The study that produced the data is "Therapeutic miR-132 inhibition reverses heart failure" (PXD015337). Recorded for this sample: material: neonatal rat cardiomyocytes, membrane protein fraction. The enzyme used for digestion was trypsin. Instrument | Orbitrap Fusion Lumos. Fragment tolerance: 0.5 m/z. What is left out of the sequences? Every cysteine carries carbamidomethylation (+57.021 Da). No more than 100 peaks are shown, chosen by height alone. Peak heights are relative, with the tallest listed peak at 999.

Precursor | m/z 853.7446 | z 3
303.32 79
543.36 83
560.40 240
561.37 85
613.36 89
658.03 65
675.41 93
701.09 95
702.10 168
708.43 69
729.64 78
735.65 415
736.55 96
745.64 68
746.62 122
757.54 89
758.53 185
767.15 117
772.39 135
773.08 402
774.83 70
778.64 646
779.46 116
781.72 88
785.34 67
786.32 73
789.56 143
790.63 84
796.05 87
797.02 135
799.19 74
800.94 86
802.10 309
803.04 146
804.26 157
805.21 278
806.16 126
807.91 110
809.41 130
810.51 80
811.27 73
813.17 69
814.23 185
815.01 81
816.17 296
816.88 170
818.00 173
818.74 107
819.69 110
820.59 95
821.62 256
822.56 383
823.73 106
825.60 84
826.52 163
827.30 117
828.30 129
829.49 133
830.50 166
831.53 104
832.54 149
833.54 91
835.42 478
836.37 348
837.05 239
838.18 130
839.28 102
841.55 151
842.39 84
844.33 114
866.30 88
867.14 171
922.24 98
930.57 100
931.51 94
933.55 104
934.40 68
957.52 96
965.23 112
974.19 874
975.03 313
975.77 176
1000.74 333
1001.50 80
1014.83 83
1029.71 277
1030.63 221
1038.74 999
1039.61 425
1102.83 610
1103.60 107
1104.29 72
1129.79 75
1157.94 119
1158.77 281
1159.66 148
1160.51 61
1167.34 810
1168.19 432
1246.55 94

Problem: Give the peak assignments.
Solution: 303.32: y3, 560.40: y5, 561.37: y5+i, 613.36: b5, 675.41: y6, 701.09: b12(2+), 702.10: y12(2+), 735.65: y19(3+), 758.53: y13(2+), 778.64: y20(3+), 786.32: y7-H2O, 802.10: y14(2+), 804.26: y7, 814.23: b14(2+), 828.30: b7, 866.30: y15(2+), 930.57: y16(2+), 933.55: y8, 934.40: y8+i, 957.52: b8, 974.19: y17(2+), 1000.74: b17(2+), 1038.74: y18(2+), 1102.83: y19(2+), 1167.34: y20(2+), 1246.55: y11

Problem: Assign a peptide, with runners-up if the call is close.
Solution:
1. LIEKESQESLRSPEEEDQEAGR (prob. 0.99)

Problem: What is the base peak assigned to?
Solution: The peak at m/z 1038.74 is y18(2+): the last 18 residues (ESQESLRSPEEEDQEAGR), charge 2+.